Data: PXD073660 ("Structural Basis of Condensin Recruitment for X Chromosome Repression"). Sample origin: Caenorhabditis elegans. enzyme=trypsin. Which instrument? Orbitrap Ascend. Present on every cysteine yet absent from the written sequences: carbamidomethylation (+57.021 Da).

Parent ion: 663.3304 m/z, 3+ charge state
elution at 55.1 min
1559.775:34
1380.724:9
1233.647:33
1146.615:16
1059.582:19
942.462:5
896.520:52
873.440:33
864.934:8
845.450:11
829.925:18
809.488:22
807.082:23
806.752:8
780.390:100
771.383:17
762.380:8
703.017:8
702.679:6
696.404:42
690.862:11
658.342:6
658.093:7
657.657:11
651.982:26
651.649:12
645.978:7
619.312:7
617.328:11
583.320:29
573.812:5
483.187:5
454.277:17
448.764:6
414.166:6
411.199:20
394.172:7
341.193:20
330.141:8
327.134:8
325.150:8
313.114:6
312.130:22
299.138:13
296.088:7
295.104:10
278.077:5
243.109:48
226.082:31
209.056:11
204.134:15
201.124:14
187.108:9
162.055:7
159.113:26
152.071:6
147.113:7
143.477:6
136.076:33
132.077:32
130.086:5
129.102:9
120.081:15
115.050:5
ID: not identified